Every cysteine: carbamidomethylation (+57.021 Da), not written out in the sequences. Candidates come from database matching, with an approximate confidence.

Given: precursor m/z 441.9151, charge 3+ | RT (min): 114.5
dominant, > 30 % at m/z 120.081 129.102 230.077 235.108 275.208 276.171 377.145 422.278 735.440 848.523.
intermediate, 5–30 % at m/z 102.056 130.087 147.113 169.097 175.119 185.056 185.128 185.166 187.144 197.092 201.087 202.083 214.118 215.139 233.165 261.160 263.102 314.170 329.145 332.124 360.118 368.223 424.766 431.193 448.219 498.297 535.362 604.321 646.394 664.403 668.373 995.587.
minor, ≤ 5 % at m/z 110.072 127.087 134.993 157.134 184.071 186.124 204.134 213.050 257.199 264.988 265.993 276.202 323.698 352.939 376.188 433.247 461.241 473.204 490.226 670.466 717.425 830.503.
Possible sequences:
* VNDFLAEIFKK - high, 99%
Molecular formula: C63H98N14O17
Monoisotopic mass: 1322.7234 Da
Error: +0.0 ppm
Intensity explained: 83%
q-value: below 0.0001
Protein: Cytoskeleton-associated protein 5 (CKAP5, Q14008)
Location: 1829-1839
Observed mass: 1322.723 Da
Order taken from the database: V1-N2
Annotated peaks: E immonium at 102.056; F immonium at 120.081; y1-H2O at 129.102; y1-NH3 at 130.087; y1 at 147.113; internal LA-CO at 157.134; internal LA at 185.128; a2 at 186.124; b2-NH3 at 197.092; internal AE at 201.087; internal ND-CO at 202.083; b2 at 214.118; internal ND at 230.077; internal FL-CO at 233.165; internal DF-CO at 235.108; y2-H2O at 257.199; internal FL at 261.160; internal DF at 263.102; y2 at 275.208; internal FK at 276.171; internal LAE at 314.170; y5-H2O^2 at 323.698; b3 at 329.145; y6^2 at 368.223; internal DFL at 376.188; internal NDF at 377.145; y3 at 422.278; y7^2 at 424.766; internal FLAE at 461.241; internal NDFL at 490.226; y8^2 at 498.297; y4 at 535.362; y10-NH3^2 at 604.321; y5-H2O at 646.394; y5 at 664.403; y6-H2O at 717.425; y6 at 735.440; y7 at 848.523; y8 at 995.587

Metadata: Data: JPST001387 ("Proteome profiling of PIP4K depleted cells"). Organism of origin: Homo sapiens. Experimental condition: strain: U2OS; material: cells. Proteins were subjected to digestion with trypsin. The instrument in this experiment was Q Exactive.